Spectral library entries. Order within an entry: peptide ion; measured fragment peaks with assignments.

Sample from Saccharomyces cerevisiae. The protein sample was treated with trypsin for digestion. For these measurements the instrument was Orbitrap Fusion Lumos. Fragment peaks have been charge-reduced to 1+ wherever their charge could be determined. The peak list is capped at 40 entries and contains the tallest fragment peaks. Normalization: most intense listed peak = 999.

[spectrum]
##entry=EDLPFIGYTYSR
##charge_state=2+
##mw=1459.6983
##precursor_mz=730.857
• 183.149, 35
• 187.144, 54
• 199.071, 29
• 201.123, 44
• 214.155, 35
• 215.102, 38
• 217.082, 36 (a2)
• 217.134, 210 (int PF-CO)
• 227.066, 87 (b2-H2O)
• 242.150, 74
• 245.077, 216 (b2)
• 245.128, 199 (int PF)
• 247.145, 34
• 277.118, 90
• 286.140, 34
• 341.219, 63
• 357.250, 46
• 358.213, 65 (int LPF)
• 373.209, 59
• 376.187, 42
• 377.191, 50
• 391.206, 30
• 471.261, 34
• 490.273, 43
• 517.299, 98
• 518.261, 35
• 519.265, 38
• 526.263, 61 (y4)
• 556.276, 29
• 600.323, 46
• 616.366, 32
• 618.333, 55
• 689.325, 93 (y5)
• 715.436, 57
• 746.348, 752 (y6)
• 859.431, 470 (y7)
• 1006.500, 271 (y8)
• 1086.539, 30
• 1103.553, 999 (y9)
• 1292.698, 33
Certainty: 99%

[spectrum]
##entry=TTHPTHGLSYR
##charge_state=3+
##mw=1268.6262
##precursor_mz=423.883
• 195.088, 104 (int HG)
• 203.103, 102 (b2)
• 220.941, 86
• 223.119, 127
• 235.119, 283 (int HP)
• 239.115, 116 (int TH)
• 244.166, 189
• 356.853, 161
• 359.190, 98
• 417.218, 152 (y7++)
• 430.678, 203
• 485.083, 97
• 534.278, 105 (y9++)
• 595.321, 827 (y5)
• 615.306, 176
• 651.292, 101
• 732.380, 999 (y6)
• 784.997, 92
• 791.109, 102
• 799.384, 283
• 816.414, 116
• 833.429, 425 (y7)
• 930.479, 875 (y8)
• 1004.882, 167
• 1005.009, 128
Certainty: 99%